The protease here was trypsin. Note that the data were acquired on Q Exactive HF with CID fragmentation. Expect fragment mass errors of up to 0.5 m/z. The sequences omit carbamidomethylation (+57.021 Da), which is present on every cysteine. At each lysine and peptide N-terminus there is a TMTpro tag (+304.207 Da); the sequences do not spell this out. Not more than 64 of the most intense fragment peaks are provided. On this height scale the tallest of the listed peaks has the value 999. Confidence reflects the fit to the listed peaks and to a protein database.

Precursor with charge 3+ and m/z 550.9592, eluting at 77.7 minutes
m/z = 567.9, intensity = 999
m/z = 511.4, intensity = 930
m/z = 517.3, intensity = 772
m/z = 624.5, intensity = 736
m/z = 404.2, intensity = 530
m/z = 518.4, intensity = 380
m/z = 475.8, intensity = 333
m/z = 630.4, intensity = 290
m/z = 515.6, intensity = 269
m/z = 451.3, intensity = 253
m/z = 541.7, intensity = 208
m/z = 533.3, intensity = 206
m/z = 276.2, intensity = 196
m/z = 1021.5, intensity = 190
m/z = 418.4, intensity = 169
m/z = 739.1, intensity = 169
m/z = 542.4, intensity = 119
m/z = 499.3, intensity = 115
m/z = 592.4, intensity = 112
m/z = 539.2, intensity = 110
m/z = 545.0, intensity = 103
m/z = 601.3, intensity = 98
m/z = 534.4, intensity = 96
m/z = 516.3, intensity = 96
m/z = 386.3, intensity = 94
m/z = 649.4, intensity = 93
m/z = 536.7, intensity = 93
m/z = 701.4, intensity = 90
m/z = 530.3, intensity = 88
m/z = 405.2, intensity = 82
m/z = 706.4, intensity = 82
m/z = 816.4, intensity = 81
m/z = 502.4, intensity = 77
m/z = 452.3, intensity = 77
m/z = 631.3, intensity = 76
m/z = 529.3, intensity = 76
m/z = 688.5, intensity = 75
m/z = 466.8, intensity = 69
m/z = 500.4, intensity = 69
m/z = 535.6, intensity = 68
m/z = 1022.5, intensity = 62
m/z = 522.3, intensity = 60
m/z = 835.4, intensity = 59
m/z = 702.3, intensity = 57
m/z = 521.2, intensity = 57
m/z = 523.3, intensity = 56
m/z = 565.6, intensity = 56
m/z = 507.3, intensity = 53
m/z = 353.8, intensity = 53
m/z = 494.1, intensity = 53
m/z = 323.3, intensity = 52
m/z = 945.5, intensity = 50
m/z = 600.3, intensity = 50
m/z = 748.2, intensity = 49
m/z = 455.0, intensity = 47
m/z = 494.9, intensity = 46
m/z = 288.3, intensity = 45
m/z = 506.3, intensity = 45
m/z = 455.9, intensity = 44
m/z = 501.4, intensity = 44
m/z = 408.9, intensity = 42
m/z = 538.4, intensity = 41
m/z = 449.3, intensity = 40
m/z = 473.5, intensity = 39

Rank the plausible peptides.
TDAGGEDAILQTR, 0.99

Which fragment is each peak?
y2 at 276.2, y3 at 404.2, y4 at 517.3, y5 at 630.4, y6 at 701.4, y7 at 816.4, y7++ at 408.9, y8 at 945.5, y8++ at 473.5, y10++ at 530.3, b3 at 592.4, b4 at 649.4, b5 at 706.4, b6 at 835.4, b6++ at 418.4, b7++ at 475.8, b8 at 1021.5, b8++ at 511.4, b9++ at 567.9, b10++ at 624.5, b12++ at 739.1, y3-H2O at 386.3, y4-H2O at 499.3, b7-H2O++ at 466.8, precursor-H2O+++ at 545.0, y3 isotope at 405.2, b8 isotope at 1022.5

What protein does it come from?
Ubiquitin-like-conjugating enzyme ATG3 (ATG3, Q9NT62), residues 186 to 198.

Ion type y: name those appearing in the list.
y2, y3, y4, y5, y6, y7, y8 and y10.

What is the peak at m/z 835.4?
At m/z 835.4 the ion is b6, which denotes the first 6 residues (TDAGGE), charge 1+.

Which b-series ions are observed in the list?
b3, b4, b5, b6, b7, b8, b9, b10 and b12.